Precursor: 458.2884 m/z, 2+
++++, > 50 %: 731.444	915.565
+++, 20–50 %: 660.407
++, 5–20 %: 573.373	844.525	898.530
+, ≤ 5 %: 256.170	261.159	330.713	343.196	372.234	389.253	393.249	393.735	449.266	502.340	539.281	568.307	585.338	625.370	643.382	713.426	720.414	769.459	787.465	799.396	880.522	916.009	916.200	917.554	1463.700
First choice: ALASALKNK
Match probability: 0.99
Formula: C40H74N12O12 | Monoisotopic mass: 914.5549 Da | Bonds covered: 8 of 8 | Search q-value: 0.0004 | From protein: Guanine nucleotide-binding protein-like 3-like protein (GNL3L, Q9NVN8) | Protein positions: 540-548 | Neutral mass: 914.562 Da | Order not fixed by the main ion series: none
Peaks accounted for:
256.170 b3
261.159 y2
330.713 y6^2
343.196 b4
372.234 y3-NH3
389.253 y3
502.340 y4
573.373 y5
643.382 y6-NH3
660.407 y6
713.426 y7-H2O
731.444 y7
769.459 b8
844.525 y8
915.565 parent

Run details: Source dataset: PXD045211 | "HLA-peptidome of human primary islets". The sample was obtained from Homo sapiens. Sample conditions: material: pancreatic islets; clinical group: non-diabetic donor; treatment: none (untreated); extract: HLA class I-bound peptides (W6/32 immunoprecipitation). The workflow contained no protease digestion step. The mass spectrometer used for acquisition was timsTOF SCP.